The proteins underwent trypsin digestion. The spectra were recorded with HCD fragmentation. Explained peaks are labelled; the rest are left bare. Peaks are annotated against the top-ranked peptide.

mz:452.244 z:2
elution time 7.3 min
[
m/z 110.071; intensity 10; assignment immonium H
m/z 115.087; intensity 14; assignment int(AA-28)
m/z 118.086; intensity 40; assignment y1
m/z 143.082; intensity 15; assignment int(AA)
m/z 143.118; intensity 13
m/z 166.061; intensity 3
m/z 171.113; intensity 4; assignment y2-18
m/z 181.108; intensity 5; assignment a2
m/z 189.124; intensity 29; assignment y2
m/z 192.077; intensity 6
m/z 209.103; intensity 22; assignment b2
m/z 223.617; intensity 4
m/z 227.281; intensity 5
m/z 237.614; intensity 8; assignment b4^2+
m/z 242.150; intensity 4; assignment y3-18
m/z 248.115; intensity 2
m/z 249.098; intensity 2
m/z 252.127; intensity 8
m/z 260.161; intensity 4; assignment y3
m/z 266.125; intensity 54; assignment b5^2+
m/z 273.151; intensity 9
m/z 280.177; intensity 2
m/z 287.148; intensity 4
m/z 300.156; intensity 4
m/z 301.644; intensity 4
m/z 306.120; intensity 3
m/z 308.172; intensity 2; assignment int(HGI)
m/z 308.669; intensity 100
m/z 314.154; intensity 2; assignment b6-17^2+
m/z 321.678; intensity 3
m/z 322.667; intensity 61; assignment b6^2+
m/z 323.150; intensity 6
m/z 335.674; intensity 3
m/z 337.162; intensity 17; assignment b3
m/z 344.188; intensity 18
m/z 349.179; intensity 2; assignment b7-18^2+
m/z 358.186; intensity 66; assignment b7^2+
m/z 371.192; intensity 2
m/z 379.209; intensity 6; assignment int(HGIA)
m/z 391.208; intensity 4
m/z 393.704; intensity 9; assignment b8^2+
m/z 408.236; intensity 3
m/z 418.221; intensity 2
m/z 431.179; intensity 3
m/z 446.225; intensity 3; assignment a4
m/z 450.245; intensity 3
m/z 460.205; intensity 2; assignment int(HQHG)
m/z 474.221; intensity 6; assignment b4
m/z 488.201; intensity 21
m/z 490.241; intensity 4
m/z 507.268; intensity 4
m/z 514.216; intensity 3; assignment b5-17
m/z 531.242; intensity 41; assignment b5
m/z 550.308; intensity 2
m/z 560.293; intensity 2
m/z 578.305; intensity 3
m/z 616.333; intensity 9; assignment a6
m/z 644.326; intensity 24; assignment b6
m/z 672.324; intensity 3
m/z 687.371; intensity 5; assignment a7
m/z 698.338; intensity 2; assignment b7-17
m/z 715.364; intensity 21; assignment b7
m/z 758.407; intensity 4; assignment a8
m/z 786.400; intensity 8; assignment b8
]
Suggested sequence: AHQHGIAAV
Confidence: 99%
Elemental formula: C39H62N14O11; Monoisotopic mass: 902.4722 Da; Backbone bonds with an ion: 7 of 8; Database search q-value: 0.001; Neutral mass: 902.473 Da